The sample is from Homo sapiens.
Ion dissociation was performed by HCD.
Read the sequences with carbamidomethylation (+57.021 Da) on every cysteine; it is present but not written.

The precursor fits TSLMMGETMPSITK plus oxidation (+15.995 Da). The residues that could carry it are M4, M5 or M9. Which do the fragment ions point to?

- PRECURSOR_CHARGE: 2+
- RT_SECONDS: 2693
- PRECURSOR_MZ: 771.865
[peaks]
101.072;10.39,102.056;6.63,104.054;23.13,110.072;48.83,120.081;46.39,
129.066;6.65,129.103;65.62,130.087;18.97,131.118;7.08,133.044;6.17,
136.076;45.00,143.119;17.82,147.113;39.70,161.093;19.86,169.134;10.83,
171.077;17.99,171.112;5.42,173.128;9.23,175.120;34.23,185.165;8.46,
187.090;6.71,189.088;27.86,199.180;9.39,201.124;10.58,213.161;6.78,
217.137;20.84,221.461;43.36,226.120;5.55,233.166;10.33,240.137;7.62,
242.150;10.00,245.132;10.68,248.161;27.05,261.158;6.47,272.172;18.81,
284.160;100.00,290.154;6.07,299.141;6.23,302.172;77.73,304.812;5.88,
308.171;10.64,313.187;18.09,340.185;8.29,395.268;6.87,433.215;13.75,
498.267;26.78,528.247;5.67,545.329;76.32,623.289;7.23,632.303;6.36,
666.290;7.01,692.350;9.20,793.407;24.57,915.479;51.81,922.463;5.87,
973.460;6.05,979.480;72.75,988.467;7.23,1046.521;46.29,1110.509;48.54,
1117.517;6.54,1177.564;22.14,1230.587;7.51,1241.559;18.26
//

The signal assigned to y7 at 793.407, y8 at 922.463 and y9 at 979.480 is compatible with M9 and not with M5. Take y7 at 793.407, y9 at 979.480 and y10 at 1110.509: this evidence fits M9 and not M4. It sits on M9: TSLMMGETM(ox)PSITK.

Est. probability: 99%
Identified fragments: 102.056 immonium E, 104.054 immonium M, 129.103 y1-H2O, 130.087 y1-NH3, 147.113 y1, 161.093 a2, 171.077 b2-H2O, 173.128 internal-SL-CO, 189.088 b2, 201.124 internal-SL, 217.137 internal-LM-CO, 245.132 internal-LM, 248.161 y2, 284.160 b3-H2O, 302.172 b3, 433.215 b4, 545.329 y5, 793.407 y7, 915.479 y9-CH4SO, 922.463 y8, 979.480 y9, 1046.521 y10-CH4SO, 1110.509 y10, 1177.564 y11-CH4SO, 1241.559 y11